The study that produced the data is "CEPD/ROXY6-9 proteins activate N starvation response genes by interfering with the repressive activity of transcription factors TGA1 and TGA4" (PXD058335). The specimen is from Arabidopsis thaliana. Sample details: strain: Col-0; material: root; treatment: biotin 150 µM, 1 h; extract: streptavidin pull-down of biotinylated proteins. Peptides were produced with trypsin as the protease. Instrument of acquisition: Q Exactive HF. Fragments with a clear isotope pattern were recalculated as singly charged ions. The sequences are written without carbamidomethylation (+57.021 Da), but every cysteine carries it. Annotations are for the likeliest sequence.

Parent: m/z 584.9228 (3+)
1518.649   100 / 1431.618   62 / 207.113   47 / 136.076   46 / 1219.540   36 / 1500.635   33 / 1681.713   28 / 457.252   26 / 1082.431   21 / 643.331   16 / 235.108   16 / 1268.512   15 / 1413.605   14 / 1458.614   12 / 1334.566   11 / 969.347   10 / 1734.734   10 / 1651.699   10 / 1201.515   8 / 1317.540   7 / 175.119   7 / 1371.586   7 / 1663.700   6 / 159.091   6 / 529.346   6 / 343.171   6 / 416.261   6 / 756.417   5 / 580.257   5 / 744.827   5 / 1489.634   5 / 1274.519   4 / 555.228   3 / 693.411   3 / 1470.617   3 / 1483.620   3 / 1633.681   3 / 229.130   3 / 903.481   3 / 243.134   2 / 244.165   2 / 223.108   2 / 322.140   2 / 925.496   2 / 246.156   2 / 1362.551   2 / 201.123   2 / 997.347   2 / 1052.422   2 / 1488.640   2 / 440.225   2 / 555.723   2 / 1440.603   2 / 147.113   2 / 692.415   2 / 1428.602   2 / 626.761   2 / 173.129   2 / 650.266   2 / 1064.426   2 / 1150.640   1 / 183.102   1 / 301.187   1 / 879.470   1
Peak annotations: 175.119 y1 +R; 246.156 y2 +A; 457.252 y4 +PN; 229.130 y4 2+; 643.331 y5 +W; 756.417 y6 +I; 903.481 y7 +F; 1334.566 y10 +D(ca)FM; 1431.618 y11 +P; 1518.649 y12 +S; 1681.713 y13 +Y; 235.108 b2 +AY; 322.140 b3 +S; 997.347 b8; 343.171 y3-NH3; 440.225 y4-NH3; 1317.540 y10-NH3; 1413.605 y11-H2O; 1500.635 y12-H2O; 1663.700 y13-H2O; 207.113 a2; 969.347 a8; 136.076 immonium Y; 159.091 immonium W
Likeliest peptide: AYSPDFMFIWPNAR with a calcium ion in place of two protons (+37.947 Da); the site is not settled (highly likely, 90%)
Precursor neutral mass: 1751.747 Da